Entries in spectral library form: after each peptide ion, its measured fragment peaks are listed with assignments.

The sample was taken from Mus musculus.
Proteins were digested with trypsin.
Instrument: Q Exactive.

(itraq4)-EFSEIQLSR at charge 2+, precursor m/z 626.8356
101.071	3	Q immonium
110.071	4	?
120.081	6	F immonium
136.076	6	?
145.108	30	intact tag
145.114	3	?
158.092	10	y1-17
175.119	31	y1
197.129	3	?
201.124	2	int LS
214.155	3	int IQ-28
217.082	4	int SE
230.198	4	?
242.150	8	int IQ
244.177	5	?
245.124	10	y2-17
246.157	29	a1
258.193	6	?
260.127	3	?
262.151	7	y2
274.152	33	b1
291.214	17	?
330.165	3	int SEI
346.140	6	int FSE-18
358.207	4	y3-17
360.244	2	?
364.150	5	int FSE
375.235	6	y3
420.258	5	?
421.220	9	b2
443.282	3	?
457.171	3	?
458.225	3	int SEIQ
461.293	2	?
468.256	3	?
475.182	4	?
477.234	4	int FSEI
486.267	5	y4-17
490.241	6	b3-18
493.192	5	?
503.294	10	y4
508.252	7	b3
513.315	4	?
586.330	3	?
592.310	6	?
609.299	5	a4
616.378	25	y5
617.831	8	precursor-18^2+
619.285	9	b4-18
637.295	37	b4
666.394	4	?
684.404	3	?
745.421	12	y6
750.380	17	b5
767.404	4	?
832.453	36	y7
878.438	11	b6
879.428	2	?
895.467	2	?
961.509	5	y8-18
979.520	68	y8
1090.554	15	?
1107.622	3	?
1108.562	100	?
How sure: 99%

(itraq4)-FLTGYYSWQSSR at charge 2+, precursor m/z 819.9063
101.071	7	Q immonium
110.071	21	?
112.087	8	R-17 immonium
120.081	15	F immonium
136.076	42	Y immonium
145.108	100	intact tag
158.092	16	y1-17
159.092	36	W immonium
173.128	6	?
175.119	69	y1
193.097	7	?
230.198	7	?
233.128	8	?
245.124	8	y2-17
246.123	10	int SW-28
258.194	10	?
262.150	10	y2
264.182	35	a1
274.119	13	int SW
291.214	20	?
292.177	86	b1
298.119	7	?
315.145	14	int WQ
322.138	13	int TGY
331.172	7	y3-18
348.236	17	?
349.182	11	y3
377.267	7	a2
389.182	10	?
402.177	9	int SWQ
405.262	16	b2
407.204	17	?
416.262	11	?
419.171	8	?
442.204	7	?
444.259	11	?
447.305	8	?
460.214	11	y4-17
477.241	12	y4
488.300	20	b3-18
506.310	7	b3
545.320	7	b4-18
563.331	29	b4
577.258	6	?
629.270	7	?
646.297	7	y5-17
648.301	11	?
663.321	13	y5
698.400	17	a5
726.393	14	b5
750.354	23	y6
913.417	29	y7
1017.587	9	?
1043.561	9	?
1076.483	14	y8
1133.500	46	y9
1135.577	6	?
1190.527	7	?
1196.646	11	?
1234.539	44	y10
1347.634	37	y11
1382.708	13	?
1476.690	9	?
1494.698	52	?
How sure: 99%

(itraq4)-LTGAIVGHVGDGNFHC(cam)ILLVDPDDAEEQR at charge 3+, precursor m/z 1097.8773
110.071	19	H immonium
145.108	19	intact tag
175.119	12	y1
183.149	31	?
195.087	4	int GH
211.144	6	?
228.182	6	?
230.197	6	a1
246.126	3	?
254.186	3	?
258.193	9	b1
286.152	4	y2-17
291.214	100	?
294.155	5	int VGH
298.096	5	int HC(cam)
303.177	19	y2
328.113	6	int DPD
393.212	9	?
406.241	34	?
416.262	16	b3
432.220	8	y3
447.270	4	b8^2+
459.305	11	a4
478.304	9	?
479.305	10	?
487.299	64	b4
506.297	6	?
512.250	5	?
513.253	7	?
528.193	3	int PDDAE
572.389	6	a5
592.321	46	?
593.324	48	?
600.384	28	b5
632.299	36	y5
658.379	4	?
668.361	6	b13^2+
668.861	6	b13^2+ M+1
693.378	6	?
699.453	14	b6
706.406	3	?
727.313	4	?
727.896	3	?
733.388	3	b14-17^2+
741.896	5	b14^2+
747.327	21	y6
756.475	9	b7
796.428	6	?
802.458	22	?
803.461	55	?
810.426	4	b15^2+
844.935	4	?
865.536	4	?
873.493	4	?
874.498	9	?
893.541	5	?
942.379	4	y8-17
959.406	93	y8
1074.433	8	y9
1080.606	12	?
1173.494	4	y10
1286.580	4	y11
1335.705	3	b13
1399.663	4	y12
How sure: 99%